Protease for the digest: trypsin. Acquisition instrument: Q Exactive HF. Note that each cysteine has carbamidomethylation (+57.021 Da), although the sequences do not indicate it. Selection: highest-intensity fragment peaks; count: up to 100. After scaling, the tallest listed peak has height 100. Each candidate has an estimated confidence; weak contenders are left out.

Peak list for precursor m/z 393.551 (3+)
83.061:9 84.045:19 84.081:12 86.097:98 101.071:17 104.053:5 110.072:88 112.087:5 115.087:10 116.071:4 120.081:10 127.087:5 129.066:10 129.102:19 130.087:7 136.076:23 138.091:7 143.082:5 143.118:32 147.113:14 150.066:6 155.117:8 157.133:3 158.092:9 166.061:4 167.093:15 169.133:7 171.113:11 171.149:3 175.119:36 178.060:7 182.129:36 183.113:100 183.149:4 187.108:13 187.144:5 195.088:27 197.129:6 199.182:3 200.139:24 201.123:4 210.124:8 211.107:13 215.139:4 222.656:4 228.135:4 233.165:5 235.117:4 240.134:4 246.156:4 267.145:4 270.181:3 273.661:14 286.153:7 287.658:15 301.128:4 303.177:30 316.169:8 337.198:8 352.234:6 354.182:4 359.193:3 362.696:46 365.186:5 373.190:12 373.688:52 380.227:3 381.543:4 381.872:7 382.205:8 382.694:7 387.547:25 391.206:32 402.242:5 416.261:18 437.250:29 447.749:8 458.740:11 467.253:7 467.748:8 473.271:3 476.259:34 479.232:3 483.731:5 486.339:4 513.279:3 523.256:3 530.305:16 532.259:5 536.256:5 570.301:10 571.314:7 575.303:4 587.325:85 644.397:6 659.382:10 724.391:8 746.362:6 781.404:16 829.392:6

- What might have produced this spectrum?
  QVGLGHGNLGAR (prob. 0.99)

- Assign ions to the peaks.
  175.119 [y1]; 246.156 [y2]; 303.177 [y3]; 416.261 [y4]; 530.305 [y5]; 587.325 [y6]; 724.391 [y7]; 362.696 [y7²⁺]; 781.404 [y8]; 391.206 [y8²⁺]; 447.749 [y9²⁺]; 476.259 [y10²⁺]; 228.135 [b2]; 467.253 [b10²⁺]; 158.092 [y1-NH3]; 286.153 [y3-NH3]; 513.279 [y5-NH3]; 570.301 [y6-NH3]; 354.182 [y7-NH3²⁺]; 382.694 [y8-NH3²⁺]; 467.748 [y10-NH3²⁺]; 210.124 [b2-H2O]; 211.107 [b2-NH3]; 267.145 [b3-H2O]; 380.227 [b4-H2O]; 437.250 [b5-H2O]; 287.658 [b6-H2O²⁺]; 316.169 [b7-H2O²⁺]; 746.362 [b8-NH3]; 373.190 [b8-H2O²⁺]; 458.740 [b10-NH3²⁺]; 101.071 [a1]; 200.139 [a2]; 387.547 [parent-H2O³⁺]; 129.066 [int GA]; 143.118 [int GL-CO]; 167.093 [int GH-CO]; 171.113 [int GL]; 195.088 [int GH]; 270.181 [int VGL]; 84.045 [imm. Q-NH3]; 86.097 [imm. L/I]; 110.072 [imm. H]; 112.087 [imm. R-NH3]

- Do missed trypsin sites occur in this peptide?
  No missed sites.